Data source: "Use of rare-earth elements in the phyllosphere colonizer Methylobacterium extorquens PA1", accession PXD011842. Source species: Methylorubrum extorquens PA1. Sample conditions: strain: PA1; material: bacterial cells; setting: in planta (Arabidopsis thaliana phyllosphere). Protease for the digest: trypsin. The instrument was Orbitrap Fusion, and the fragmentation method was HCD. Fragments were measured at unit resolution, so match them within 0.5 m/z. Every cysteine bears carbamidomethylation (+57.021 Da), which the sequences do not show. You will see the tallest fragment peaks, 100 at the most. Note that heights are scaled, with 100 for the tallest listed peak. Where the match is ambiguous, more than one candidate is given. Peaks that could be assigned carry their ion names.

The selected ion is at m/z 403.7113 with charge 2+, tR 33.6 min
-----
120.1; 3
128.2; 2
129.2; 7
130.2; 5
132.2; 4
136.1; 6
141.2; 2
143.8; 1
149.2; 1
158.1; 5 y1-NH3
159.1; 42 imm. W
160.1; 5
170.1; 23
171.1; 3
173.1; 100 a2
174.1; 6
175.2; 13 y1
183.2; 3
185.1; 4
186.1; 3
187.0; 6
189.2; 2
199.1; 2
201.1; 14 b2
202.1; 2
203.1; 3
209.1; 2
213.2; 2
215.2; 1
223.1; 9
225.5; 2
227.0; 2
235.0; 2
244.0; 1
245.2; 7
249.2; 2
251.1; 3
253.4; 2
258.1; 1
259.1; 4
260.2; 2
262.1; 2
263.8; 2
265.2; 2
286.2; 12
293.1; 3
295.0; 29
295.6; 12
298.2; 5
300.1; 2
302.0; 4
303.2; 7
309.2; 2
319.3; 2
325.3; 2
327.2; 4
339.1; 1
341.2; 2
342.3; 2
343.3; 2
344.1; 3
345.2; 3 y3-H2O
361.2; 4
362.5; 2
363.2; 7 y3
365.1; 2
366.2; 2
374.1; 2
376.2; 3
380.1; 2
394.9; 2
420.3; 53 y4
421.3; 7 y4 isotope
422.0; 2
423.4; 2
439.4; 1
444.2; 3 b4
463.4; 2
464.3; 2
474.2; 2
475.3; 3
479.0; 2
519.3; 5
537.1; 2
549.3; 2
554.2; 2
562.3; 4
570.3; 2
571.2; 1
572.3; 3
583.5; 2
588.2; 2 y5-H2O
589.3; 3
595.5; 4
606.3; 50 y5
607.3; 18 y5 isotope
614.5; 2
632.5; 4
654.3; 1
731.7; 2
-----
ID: SLWGTSR (very high)
Modified residues: none | Calculated monoisotopic mass: 805.4083 Da | Share of listed intensity explained: 51% | Source protein: Large ribosomal subunit protein uL6 (rplF, A9W4S5) | Position in protein: 63-69 | Species: Methylorubrum extorquens | Precursor neutral mass: 805.408 Da